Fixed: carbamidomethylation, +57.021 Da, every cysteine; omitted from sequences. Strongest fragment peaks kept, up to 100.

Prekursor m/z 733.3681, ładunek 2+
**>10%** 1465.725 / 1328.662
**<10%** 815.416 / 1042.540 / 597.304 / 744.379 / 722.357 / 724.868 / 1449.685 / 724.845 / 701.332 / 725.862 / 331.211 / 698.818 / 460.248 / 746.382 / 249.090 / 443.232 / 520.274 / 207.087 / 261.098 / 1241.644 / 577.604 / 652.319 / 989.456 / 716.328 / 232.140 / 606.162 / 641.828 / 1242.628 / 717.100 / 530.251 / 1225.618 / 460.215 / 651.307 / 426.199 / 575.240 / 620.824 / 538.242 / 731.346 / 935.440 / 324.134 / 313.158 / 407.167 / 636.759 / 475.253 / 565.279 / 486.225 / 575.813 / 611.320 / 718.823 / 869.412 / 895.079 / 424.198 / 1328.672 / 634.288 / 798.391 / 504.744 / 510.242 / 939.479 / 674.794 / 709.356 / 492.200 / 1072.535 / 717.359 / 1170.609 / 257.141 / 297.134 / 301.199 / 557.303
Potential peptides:
- HSAQNIAFHEVGR | confident, 99%
Modifications: none
Elemental formula: C63H96N22O19
Monoisotopic mass: 1464.7222 Da
Error: -0.4 ppm
Backbone bonds with an ion: 11 of 12
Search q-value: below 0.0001
Protein's organism: Caulobacter vibrioides
Observed mass: 1464.722 Da
Assignments:
mz,ion
207.087,b(2)-H2O
232.140,y(2)
331.211,y(3)
407.167,b(4)-NH3
424.198,b(4)
443.232,y(4)-NH3
460.248,y(4)
510.242,a(5)
538.242,b(5)
597.304,y(5)
634.288,b(6)-NH3
722.357,b(7)
724.845,prec-NH3 2+
744.379,y(6)
798.391,y(7)-NH3
815.416,y(7)
869.412,b(8)
989.456,b(9)-NH3
1042.540,y(9)
1170.609,y(10)
1241.644,y(11)
1328.672,y(12)
1465.725,prec

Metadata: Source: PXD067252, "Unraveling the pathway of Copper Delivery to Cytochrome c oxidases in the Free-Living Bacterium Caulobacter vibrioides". This sample is of Caulobacter vibrioides NA1000 origin. Sample conditions: strain: NA1000; material: whole cells. Digestion protease: trypsin. The peptides were measured on timsTOF Pro.